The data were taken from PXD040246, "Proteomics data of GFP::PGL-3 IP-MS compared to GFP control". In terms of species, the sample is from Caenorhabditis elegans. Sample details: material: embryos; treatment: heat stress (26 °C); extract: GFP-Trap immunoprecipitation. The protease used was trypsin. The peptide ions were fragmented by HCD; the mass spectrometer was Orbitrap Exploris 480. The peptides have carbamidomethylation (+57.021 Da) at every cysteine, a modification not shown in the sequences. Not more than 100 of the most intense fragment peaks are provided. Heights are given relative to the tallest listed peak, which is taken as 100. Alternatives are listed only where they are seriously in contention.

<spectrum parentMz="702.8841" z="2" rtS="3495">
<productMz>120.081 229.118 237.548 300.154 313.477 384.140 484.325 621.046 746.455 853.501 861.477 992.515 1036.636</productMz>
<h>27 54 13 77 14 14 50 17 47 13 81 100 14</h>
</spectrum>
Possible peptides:
#1 LDALMDYVPVIR: 99%
Modifications: none
Mass error: +3.8 ppm
Backbone bonds with an ion: 6 of 11
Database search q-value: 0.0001
Neutral mass: 1403.754 Da
Order not fixed by the main ion series: L1-D2, Y7-V8, P9-R12
Peak assignments: 229.118 = b2, 300.154 = b3, 484.325 = y4, 746.455 = y6, 861.477 = y7, 992.515 = y8